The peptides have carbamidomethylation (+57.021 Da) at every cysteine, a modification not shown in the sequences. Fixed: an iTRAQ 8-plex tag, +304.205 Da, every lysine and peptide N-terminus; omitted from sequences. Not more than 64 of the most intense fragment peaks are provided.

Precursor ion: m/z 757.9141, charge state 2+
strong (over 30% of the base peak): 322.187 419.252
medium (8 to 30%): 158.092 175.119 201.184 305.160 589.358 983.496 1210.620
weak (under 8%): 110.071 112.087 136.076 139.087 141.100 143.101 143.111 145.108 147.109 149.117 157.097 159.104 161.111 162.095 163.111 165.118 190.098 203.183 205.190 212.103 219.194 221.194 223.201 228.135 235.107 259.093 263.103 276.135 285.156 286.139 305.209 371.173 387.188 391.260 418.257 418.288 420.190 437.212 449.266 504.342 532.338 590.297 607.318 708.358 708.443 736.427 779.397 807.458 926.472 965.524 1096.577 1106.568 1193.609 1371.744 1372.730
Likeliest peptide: NLGFATGLDFR 99%
Modified residues: only the fixed ones
Formula: C62[13C]7H107N18[15N]O19
Calculated monoisotopic mass: 1513.8196 Da
Mass error: -3.9 ppm
Intensity explained: 66%
Source protein: FACT complex subunit (PHATRDRAFT_18239, B7FSR1)
Location: 367-377
Protein's organism: Phaeodactylum tricornutum
Order taken from the database: none
Peak assignments: 112.087 [Imm-R-NH3], 158.092 [y1-NH3], 175.119 [y1], 235.107 [internal DF-CO], 263.103 [internal DF], 276.135 [internal GFA], 286.139 [internal GLD], 305.160 [y2-NH3], 305.209 [intact tag], 322.187 [y2], 387.188 [internal TGLD], 391.260 [a1], 419.252 [b1], 420.190 [y3-NH3], 437.212 [y3], 504.342 [a2], 532.338 [b2], 589.358 [b3], 590.297 [y5-NH3], 607.318 [y5], 708.358 [y6], 736.427 [b4], 779.397 [y7], 807.458 [b5], 926.472 [y8], 965.524 [b7], 983.496 [y9], 1096.577 [y10]

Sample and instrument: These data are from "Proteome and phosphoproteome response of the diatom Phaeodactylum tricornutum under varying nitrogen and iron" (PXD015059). Derived from Phaeodactylum tricornutum. Sample details: material: cells. Peptides were produced with trypsin as the protease. Instrument used: LTQ Orbitrap Velos.